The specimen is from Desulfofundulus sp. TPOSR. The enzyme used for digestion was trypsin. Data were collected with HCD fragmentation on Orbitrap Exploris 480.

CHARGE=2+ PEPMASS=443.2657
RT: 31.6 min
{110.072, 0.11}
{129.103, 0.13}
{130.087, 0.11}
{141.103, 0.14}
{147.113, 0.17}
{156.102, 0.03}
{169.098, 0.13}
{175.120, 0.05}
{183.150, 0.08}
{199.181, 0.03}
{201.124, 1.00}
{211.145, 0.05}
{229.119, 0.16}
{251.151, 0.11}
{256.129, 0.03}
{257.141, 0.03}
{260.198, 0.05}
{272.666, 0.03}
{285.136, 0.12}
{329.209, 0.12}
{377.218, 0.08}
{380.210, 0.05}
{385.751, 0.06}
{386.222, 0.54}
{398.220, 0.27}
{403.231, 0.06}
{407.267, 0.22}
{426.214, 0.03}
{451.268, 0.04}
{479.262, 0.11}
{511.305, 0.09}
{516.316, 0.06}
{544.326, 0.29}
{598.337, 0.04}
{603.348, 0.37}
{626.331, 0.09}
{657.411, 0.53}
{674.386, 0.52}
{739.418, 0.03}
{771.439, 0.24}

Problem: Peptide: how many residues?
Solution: Residues: 7.

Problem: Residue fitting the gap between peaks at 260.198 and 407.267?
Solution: A difference of 147.069 is observed; it matches phenylalanine (F), residue mass 147.068.

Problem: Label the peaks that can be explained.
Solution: 110.07: H immonium, 129.10: y1-H2O+, 130.09: y1-NH3+, 147.11: y1+, 201.12: a2+, 229.12: b2+, 251.15: int. LH, 257.14: int. HF-CO, 260.20: y2+, 272.67: y4++, 285.14: int. HF, 329.21: y5++, 385.75: y6++, 398.22: int. LHF, 407.27: y3+, 451.27: a4+, 479.26: b4+, 511.31: int. ILHF, 544.33: y4+, 598.34: a5+, 626.33: b5+, 657.41: y5+, 739.42: b6+

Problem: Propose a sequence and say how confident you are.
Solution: DILHFLK
Assignment confidence: 99%

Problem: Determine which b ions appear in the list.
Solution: b2, b4, b5 and b6.

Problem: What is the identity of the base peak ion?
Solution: Peak at m/z 201.124, assigned a2+: the first 2 residues (DI), charge 1+, minus CO.

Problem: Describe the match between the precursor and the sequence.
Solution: Error in ppm: +5.5 (calculated m/z 443.2633).